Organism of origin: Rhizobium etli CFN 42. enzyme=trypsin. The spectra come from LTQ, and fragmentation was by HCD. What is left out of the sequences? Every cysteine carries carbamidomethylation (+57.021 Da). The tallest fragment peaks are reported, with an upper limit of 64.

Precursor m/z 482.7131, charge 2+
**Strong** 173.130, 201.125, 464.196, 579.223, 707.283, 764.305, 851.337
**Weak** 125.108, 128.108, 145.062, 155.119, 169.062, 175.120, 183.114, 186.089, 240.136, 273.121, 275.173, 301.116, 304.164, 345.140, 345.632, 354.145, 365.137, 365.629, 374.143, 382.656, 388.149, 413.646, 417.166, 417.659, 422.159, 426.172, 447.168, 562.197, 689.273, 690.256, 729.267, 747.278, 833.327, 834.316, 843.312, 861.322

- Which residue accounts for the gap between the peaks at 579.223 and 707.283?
  The distance between the peaks is 128.060, which fits the residue mass of glutamine (Q), 128.059.

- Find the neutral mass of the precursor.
  963.412 Da. Working: subtract the proton mass 1.00728 from the m/z, then multiply by 2.

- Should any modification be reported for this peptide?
  No.

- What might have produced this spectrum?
  LSGQDCER (very strong)

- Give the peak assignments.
  * 175.120 = y1
* 304.164 = y2
* 464.196 = y3
* 579.223 = y4
* 707.283 = y5
* 354.145 = y5(2+)
* 764.305 = y6
* 382.656 = y6(2+)
* 851.337 = y7
* 426.172 = y7(2+)
* 201.125 = b2
* 447.168 = y3-NH3
* 562.197 = y4-NH3
* 689.273 = y5-H2O
* 690.256 = y5-NH3
* 345.140 = y5-H2O(2+)
* 345.632 = y5-NH3(2+)
* 747.278 = y6-NH3
* 374.143 = y6-NH3(2+)
* 833.327 = y7-H2O
* 834.316 = y7-NH3
* 417.166 = y7-H2O(2+)
* 417.659 = y7-NH3(2+)
* 183.114 = b2-H2O
* 240.136 = b3-H2O
* 173.130 = a2
* 145.062 = internal SG
* 186.089 = internal GQ
* 273.121 = internal SGQ
* 301.116 = internal GQD
* 388.149 = internal SGQD

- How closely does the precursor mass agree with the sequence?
  That is an error of +3.8 ppm, since the calculated m/z is 482.7113.

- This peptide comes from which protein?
  2-oxoglutarate dehydrogenase E1 component (sucA, Q2K3F2), residues 662 to 669.

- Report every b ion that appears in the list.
  b2.